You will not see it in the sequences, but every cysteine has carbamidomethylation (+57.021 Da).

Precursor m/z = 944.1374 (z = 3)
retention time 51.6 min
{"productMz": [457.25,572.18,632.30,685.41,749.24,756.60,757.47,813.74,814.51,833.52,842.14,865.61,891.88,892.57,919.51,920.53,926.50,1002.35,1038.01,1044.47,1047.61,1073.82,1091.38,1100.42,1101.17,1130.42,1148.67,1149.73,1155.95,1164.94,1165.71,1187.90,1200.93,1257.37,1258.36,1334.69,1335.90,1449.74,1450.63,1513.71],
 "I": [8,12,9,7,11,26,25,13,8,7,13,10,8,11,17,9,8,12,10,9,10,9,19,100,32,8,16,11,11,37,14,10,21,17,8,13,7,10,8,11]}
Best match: LGFNAEPVRLGQVN(+0.98)GETQYALDYFK - 95%
Modified residues: deamidation on N14
Molecular formula: C129H192N32O40
Matched intensity: 63%
Bond coverage: 13 of 24
From protein: Manganese-dependent inorganic pyrophosphatase (ppaC, P37487)
Location: 30-54
Organism: Bacillus subtilis
Observed mass: 2829.390 Da
Residues whose order the peaks leave open: L1-F3, N4-A5, P7-V8, R9-V13, G15-E16, Y23-K25
Labelled peaks:
ion	m/z
y3	457.25
b6	632.30
y5	685.41
b14^2	749.24
y6	756.60
b16^2	842.14
b17^2	892.57
y7	919.51
y7 iso1	920.53
y17^2	1002.35
b19^2	1038.01
y8	1047.61
b20^2	1073.82
y19^2	1100.42
b21^2	1130.42
y9	1148.67
y9 iso1	1149.73
y20^2	1164.94
b22^2	1187.90
y22^2	1257.37
y11	1334.69
y12	1449.74
y12 iso1	1450.63

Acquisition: This one is from Bacillus subtilis subsp. subtilis str. 168. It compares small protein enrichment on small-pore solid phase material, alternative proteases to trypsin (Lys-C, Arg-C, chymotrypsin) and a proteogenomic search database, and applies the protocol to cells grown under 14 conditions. Recorded for this sample: strain: 168 trp+; material: cells (intracellular proteins); extract: Lys-C digest; method: LTQ Orbitrap Elite, CID. Peptides were generated by digestion with trypsin. Fragmentation type: CID. The fragment scans are low resolution (about ±0.5 m/z).